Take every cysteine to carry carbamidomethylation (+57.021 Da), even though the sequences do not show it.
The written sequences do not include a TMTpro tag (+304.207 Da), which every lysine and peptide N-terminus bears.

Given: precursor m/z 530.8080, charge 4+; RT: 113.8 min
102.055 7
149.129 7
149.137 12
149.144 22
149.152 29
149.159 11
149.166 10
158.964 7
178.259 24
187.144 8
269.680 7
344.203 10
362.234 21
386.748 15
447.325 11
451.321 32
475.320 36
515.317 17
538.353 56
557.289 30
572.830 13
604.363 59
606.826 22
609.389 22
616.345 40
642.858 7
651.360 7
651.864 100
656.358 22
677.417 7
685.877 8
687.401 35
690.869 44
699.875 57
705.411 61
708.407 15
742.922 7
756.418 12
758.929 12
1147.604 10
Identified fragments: y10^2 = 651.864, b4 = 705.411, b3 = 604.363, y2 = 538.353, y9^2 = 616.345, b2 = 475.320, b4-18 = 687.401, y1 = 451.321, y3 = 609.389, b1 = 362.234, y11^2 = 708.407, y8^2 = 572.830, y12^2 = 758.929, a2 = 447.325, a4 = 677.417, y2^2 = 269.680, y10-18^2 = 642.858, imm. E = 102.055
Top candidate: GLETIASDVVSLASK, carrying a sodium ion in place of a proton (+21.982 Da) at an undetermined site
Estimated confidence: 90%

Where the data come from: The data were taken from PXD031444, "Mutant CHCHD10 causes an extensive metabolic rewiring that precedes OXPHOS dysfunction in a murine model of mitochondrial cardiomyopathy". Origin (species): Mus musculus. The digestion used trypsin. Acquisition: HCD on Orbitrap Fusion Lumos.